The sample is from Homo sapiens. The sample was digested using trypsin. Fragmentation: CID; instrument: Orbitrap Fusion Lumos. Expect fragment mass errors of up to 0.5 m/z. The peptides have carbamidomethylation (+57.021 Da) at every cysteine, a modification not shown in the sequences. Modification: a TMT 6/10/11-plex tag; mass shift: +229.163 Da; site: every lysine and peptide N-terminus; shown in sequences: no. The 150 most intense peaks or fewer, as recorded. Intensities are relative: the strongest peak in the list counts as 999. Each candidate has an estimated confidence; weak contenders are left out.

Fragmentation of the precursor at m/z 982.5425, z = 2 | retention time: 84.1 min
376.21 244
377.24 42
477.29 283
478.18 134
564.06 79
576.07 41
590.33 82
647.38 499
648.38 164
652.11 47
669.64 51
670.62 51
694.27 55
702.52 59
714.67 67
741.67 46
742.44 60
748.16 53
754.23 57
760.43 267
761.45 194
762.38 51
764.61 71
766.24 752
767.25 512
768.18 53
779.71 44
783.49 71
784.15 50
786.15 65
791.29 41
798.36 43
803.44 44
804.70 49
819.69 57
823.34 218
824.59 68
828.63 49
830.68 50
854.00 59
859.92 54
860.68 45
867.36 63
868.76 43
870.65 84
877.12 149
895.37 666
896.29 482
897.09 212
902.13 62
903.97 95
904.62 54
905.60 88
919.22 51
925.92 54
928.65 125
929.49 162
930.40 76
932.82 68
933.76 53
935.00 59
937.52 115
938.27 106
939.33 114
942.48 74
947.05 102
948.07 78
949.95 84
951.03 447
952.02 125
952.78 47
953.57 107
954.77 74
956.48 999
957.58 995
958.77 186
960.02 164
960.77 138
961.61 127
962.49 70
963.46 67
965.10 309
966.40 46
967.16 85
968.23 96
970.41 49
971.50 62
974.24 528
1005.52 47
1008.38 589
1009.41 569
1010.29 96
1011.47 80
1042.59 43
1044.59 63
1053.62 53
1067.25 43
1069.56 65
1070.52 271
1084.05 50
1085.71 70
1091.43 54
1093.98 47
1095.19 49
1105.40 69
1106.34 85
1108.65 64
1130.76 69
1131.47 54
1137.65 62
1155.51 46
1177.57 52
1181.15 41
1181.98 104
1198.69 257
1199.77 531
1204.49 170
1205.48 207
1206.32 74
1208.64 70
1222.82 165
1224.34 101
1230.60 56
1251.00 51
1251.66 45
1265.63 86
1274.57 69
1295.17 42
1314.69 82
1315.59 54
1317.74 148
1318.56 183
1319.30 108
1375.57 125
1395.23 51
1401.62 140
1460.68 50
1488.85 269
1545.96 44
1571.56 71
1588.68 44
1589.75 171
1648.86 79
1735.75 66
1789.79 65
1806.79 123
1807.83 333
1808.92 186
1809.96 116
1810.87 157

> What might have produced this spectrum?
SCSSDELPVLGLTK, near certain

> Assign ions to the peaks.
376.21 (y1 +K), 477.29 (y2 +T), 590.33 (y3 +L), 647.38 (y4 +G), 760.43 (y5 +L), 956.48 (y7 +PV), 1069.56 (y8 +L), 1198.69 (y9 +E), 766.24 (b5), 895.37 (b6 +E), 1008.38 (b7 +L), 1105.40 (b8 +P), 1204.49 (b9 +V), 1317.74 (b10 +L), 1588.68 (b13 +GLT), 742.44 (y5-H2O), 748.16 (b5-H2O), 867.36 (a6), 377.24 (y1 isotope), 648.38 (y4 isotope), 896.29 (b6 isotope)

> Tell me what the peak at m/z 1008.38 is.
At m/z 1008.38: b7, corresponding to the first 7 residues (SCSSDEL), charge 1+.